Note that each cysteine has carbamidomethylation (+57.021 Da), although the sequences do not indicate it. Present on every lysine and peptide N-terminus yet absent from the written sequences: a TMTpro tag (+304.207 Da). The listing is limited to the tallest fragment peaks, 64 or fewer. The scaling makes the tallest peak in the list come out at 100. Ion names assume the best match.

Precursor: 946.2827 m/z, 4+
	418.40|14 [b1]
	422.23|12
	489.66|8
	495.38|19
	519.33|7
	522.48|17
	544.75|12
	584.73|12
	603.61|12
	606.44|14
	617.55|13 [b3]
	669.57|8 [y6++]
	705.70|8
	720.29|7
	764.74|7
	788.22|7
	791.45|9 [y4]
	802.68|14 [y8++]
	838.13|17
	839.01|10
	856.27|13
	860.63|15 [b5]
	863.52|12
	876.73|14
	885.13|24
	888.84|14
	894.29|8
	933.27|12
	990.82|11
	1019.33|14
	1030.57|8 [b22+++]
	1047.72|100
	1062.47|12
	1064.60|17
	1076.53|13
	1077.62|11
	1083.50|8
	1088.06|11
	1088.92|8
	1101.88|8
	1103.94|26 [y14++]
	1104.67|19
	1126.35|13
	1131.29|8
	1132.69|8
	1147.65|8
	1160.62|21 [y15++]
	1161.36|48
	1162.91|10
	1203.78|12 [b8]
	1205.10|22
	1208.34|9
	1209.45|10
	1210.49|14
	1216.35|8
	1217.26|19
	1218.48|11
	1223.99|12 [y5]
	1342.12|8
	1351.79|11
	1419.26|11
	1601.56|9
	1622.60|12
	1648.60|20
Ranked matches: {"LAQENEVDFILLGGDLFHENKPSRK": "near certain, 99%"}
Modified residues: only the fixed ones
Formula: C152[13C]21H276N38[15N]6O49
Theoretical neutral mass: 3781.0984 Da
Error: +0.9 ppm
Bond coverage: 11 of 24
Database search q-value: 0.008
Measured neutral mass: 3781.102 Da

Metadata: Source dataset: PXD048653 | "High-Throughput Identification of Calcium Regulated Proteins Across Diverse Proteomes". The analysed material came from Homo sapiens. The proteins underwent trypsin digestion. Instrument: Orbitrap Eclipse; fragmentation: CID. Fragment masses are of low resolution, good to about 0.5 m/z.